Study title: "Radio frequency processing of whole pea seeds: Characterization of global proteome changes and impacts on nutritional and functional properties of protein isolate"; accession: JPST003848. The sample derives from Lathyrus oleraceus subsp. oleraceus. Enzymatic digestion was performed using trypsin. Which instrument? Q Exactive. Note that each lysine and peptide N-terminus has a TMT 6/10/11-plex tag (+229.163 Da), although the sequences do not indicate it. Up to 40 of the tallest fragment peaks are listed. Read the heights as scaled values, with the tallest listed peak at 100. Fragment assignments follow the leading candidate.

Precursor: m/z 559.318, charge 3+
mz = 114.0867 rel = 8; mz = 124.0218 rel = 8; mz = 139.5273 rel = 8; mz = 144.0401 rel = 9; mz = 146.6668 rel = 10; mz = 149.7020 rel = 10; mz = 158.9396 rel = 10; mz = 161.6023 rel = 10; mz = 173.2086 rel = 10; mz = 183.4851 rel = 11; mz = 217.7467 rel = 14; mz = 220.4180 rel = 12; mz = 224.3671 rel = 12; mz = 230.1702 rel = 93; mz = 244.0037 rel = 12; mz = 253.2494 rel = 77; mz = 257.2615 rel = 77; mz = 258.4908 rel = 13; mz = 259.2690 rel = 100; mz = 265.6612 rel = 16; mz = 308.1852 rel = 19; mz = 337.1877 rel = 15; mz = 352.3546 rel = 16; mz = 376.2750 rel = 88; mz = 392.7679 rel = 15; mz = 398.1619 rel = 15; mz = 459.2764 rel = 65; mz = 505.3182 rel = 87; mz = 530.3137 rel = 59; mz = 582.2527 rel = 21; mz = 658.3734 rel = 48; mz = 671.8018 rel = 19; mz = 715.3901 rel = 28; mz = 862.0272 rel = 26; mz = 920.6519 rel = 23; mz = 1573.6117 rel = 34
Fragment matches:
376.28,y1
505.32,y2
459.28,b2
530.31,b3
658.37,b4
715.39,b5
308.19,y3-H2O^2+
230.17,whole tag
Proposed peptides:
#1 TQAQGTNLQEK (99%)
Mods: only the fixed ones | Elemental formula: C65[13C]8H124N18[15N]2O24 | Monoisotopic mass: 1674.9306 Da | Share of listed intensity explained: 44% | Neutral mass: 1674.932 Da